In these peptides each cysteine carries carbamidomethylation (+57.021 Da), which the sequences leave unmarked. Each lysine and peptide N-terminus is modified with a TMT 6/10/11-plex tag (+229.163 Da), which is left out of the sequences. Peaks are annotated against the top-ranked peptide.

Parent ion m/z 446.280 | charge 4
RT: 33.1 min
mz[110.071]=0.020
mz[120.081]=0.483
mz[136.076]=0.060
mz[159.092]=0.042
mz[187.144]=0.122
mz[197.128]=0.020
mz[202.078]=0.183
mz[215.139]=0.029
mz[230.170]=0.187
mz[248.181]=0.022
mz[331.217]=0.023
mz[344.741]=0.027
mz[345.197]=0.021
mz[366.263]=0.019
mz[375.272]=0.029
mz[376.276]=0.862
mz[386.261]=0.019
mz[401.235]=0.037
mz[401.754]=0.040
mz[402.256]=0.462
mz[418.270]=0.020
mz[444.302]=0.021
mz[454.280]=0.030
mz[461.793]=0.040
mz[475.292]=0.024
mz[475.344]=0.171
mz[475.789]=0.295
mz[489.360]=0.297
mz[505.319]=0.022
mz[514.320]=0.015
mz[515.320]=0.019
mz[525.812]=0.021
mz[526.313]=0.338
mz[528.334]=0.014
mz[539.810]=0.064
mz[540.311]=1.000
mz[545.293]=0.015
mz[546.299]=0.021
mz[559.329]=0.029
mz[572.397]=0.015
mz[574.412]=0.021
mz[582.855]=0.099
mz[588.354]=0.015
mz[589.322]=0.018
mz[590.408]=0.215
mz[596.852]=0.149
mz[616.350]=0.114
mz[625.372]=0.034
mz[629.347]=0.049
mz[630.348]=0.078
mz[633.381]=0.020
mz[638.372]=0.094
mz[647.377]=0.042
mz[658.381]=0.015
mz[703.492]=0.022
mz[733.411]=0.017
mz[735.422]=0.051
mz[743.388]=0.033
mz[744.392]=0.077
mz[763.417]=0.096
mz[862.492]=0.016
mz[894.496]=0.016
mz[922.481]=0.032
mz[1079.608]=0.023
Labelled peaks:
376.276 y1 +K
489.360 y2 +I
590.408 y3 +T
703.492 y4 +I
331.217 b1 +T
344.741 b2++ +K
402.256 b3++ +D
475.789 b4++ +F
1079.608 b5 +E
540.311 b5++
596.852 b6++ +I
647.377 b7++ +T
572.397 y3-H2O
638.372 b7-H2O++
187.144 internal IT-CO
197.128 internal IT-H2O
215.139 internal IT
120.081 F immonium
230.170 whole tag
Candidates, best first:
  TKDFEITIK: 99%
Modifications: only the fixed ones
Molecular formula: C74[13C]12H143N14[15N]3O22
Theoretical neutral mass: 1781.0907 Da
Explained intensity: 67%
Bonds covered: 8 of 8
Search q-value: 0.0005
Residues the ladder does not order: none

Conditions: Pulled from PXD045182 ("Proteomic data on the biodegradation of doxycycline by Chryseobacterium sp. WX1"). The sample was prepared from Chryseobacterium sp. P567. The sample: strain: WX1; material: cells; time: 24 h; medium: doxycycline degradation medium. The protease used was trypsin. Fragmentation by HCD; spectra measured on Orbitrap Exploris 480.